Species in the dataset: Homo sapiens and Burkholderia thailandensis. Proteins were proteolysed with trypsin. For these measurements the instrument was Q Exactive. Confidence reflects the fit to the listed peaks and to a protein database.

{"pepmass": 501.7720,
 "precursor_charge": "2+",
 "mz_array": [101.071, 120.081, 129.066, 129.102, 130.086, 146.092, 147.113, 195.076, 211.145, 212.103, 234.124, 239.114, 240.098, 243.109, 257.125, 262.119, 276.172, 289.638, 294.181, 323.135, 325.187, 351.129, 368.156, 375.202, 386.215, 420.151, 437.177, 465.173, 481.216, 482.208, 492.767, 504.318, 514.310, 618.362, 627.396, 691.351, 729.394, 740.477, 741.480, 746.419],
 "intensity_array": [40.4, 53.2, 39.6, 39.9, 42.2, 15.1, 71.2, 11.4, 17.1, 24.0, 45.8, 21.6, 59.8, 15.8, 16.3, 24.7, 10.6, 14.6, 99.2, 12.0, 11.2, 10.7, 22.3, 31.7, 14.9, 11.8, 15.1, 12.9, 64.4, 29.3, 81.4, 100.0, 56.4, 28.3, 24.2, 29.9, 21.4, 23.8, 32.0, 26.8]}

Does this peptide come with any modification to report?
No, nothing to report.

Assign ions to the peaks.
- 147.11: y1+
- 294.18: y2+
- 504.32: y4+
- 618.36: y5+
- 746.42: y6+
- 257.13: b2+
- 129.10: y1-H2O+
- 130.09: y1-NH3+
- 276.17: y2-H2O+
- 729.39: y6-NH3+
- 239.11: b2-H2O+
- 240.10: b2-NH3+
- 368.16: b3-NH3+
- 481.22: b4-H2O+
- 691.35: b6-H2O+
- 101.07: a1+
- 492.77: parent-H2O++
- 211.15: internal PL
- 212.10: internal NP
- 243.11: internal QN
- 325.19: internal NPL
- 120.08: immonium F

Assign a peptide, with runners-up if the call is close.
1) QQQNPLFK (confident)

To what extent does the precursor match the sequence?
Theoretical m/z 501.7720; mass error 0.0 ppm.